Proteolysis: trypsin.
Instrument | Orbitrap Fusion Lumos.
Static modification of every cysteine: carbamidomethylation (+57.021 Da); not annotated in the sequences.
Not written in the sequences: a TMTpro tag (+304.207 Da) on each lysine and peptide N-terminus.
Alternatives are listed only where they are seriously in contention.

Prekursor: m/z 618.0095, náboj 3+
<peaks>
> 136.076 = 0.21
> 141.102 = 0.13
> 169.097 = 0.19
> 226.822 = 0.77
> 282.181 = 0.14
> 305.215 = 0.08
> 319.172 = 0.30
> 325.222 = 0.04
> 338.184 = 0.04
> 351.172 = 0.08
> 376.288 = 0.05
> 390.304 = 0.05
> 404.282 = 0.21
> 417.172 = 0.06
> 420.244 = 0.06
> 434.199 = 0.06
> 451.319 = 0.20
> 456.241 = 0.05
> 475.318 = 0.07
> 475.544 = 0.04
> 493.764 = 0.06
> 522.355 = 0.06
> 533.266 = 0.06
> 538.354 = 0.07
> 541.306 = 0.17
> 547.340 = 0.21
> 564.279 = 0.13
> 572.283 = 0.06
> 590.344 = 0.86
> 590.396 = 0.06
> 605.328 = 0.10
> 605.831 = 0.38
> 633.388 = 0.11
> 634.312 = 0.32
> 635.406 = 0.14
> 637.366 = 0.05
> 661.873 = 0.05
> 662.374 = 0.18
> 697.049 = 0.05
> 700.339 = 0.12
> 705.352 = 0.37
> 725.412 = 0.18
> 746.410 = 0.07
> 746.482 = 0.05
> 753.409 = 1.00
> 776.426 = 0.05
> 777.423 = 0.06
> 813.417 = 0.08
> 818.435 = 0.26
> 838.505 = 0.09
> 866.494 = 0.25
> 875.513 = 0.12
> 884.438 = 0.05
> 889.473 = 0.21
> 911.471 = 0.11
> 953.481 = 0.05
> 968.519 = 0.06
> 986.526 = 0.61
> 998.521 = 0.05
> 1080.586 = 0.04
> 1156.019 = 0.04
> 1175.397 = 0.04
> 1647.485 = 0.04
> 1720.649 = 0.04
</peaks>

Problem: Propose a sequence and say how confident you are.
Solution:
  VADYIPALATVDGSR [99%]

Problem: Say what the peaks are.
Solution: 136.076: imm Y | 141.102: internal-PA-CO | 169.097: internal-PA | 282.181: internal-IPA | 305.215: cleaved tag | 319.172: y3 | 376.288: a1 | 404.282: b1 | 417.172: y4-NH3 | 434.199: y4 | 475.318: b2 | 493.764: y10²⁺ | 533.266: y5 | 541.306: y11-H2O²⁺ | 590.344: b3 | 634.312: y6 | 705.352: y7 | 725.412: a4 | 753.409: b4 | 818.435: y8 | 866.494: b5 | 889.473: y9 | 968.519: y10-H2O | 986.526: y10